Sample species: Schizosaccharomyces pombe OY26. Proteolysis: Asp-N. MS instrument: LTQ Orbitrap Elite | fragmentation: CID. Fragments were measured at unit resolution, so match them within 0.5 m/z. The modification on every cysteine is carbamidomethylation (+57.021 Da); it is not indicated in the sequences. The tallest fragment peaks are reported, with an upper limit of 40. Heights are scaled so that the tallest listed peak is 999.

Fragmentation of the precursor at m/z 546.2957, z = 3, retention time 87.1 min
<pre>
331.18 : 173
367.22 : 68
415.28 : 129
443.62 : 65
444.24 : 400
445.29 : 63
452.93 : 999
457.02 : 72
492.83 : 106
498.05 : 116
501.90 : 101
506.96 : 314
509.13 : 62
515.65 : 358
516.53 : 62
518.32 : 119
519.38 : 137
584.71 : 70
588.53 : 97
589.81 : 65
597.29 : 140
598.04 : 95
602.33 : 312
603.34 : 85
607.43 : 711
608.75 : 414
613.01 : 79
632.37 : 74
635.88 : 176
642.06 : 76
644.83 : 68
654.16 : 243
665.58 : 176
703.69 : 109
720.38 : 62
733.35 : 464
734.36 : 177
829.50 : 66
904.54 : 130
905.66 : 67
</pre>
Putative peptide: DKGSTIMPSLYLVRG (prob. 0.99)
PTMs: none
Calculated monoisotopic mass: 1635.8654 Da
Precursor error: -0.1 ppm
Share of listed intensity explained: 71%
Backbone bonds with an ion: 7 of 14
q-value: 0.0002
Protein match: Protein transport protein sec24 (sec24, Q9UUI5)
Protein's organism: Schizosaccharomyces pombe
Neutral mass: 1635.865 Da
Marked peaks:
| m/z | ion |
|---|---|
| 452.93 | y8++ |
| 607.43 | y5 |
| 733.35 | b7 |
| 444.24 | y4 |
| 515.65 | b10++ |
| 506.96 | b10-H2O++ |
| 602.33 | b6 |
| 654.16 | b12++ |
| 734.36 | b7 13C |
| 331.18 | y3 |
| 597.29 | b11++ |
| 904.54 | y8 |
| 518.32 | y9++ |
| 703.69 | b13++ |
| 588.53 | b11-H2O++ |
| 603.34 | b6 13C |
| 367.22 | b7++ |
| 644.83 | b12-H2O++ |
| 905.66 | y8 13C |
| 445.29 | y4 13C |
| 720.38 | y6 |